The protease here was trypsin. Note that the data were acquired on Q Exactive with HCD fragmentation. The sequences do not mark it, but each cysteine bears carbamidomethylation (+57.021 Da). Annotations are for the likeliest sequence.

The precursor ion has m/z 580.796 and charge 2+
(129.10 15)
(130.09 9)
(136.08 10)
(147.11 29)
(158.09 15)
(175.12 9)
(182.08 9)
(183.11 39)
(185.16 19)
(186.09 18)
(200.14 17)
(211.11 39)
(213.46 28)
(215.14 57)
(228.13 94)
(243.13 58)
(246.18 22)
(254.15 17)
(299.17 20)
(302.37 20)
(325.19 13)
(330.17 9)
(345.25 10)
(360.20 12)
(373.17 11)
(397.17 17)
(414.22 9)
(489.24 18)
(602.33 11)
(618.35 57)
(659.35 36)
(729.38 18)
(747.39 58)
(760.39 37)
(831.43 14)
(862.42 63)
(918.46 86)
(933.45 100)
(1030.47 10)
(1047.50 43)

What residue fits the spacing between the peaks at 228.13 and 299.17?
Spacing 71.04 -> alanine (A), residue mass 71.04.

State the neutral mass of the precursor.
Take the m/z, subtract 1.00728, multiply what remains by 2, and you get 1159.577 Da.

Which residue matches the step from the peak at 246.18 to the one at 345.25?
The two peaks differ by 99.07; this matches valine (V), residue mass 99.07.

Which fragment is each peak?
m/z 129.10: y1-H2O
m/z 130.09: y1-NH3
m/z 147.11: y1
m/z 158.09: int. NA-CO
m/z 186.09: int. NA
m/z 200.14: a2
m/z 211.11: b2-NH3
m/z 228.13: b2
m/z 246.18: y2
m/z 299.17: b3
m/z 345.25: y3
m/z 373.17: int. GSEV
m/z 397.17: b4-NH3
m/z 618.35: y6
m/z 729.38: y7-H2O
m/z 747.39: y7
m/z 862.42: y8
m/z 933.45: y9
m/z 1030.47: y10-NH3
m/z 1047.50: y10

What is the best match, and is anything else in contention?
LNADEGSEVVK - 0.99

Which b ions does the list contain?
b2 and b3.